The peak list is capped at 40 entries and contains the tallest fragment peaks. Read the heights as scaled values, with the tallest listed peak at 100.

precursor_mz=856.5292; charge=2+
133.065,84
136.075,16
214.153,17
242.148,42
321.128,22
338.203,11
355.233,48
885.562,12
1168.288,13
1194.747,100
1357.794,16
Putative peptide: QLIYPLVQVTLGVIR
Posterior probability: 0.90
Close rivals: nothing close
Modifications: none
Formula: C81H138N20O20
Calculated monoisotopic mass: 1711.0396 Da
Share of listed intensity explained: 69%
Cleavages seen: 4 of 14
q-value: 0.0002
Labelled peaks: 136.075 = immonium Y, 214.153 = a2, 242.148 = b2, 338.203 = b3-NH3, 355.233 = b3, 885.562 = y8, 1194.747 = y11, 1357.794 = y12

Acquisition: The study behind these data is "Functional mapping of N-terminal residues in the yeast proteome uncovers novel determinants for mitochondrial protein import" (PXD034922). The sample material stems from Saccharomyces cerevisiae. The sample: strain: BY4741; material: cells; genotype: NAT3-protein A tagged; treatment: bait Nat3p (NatB); extract: IgG affinity purification of translating ribosomes (sel-TRAP). Proteins were digested with trypsin. Recorded with HCD fragmentation (instrument: Q Exactive).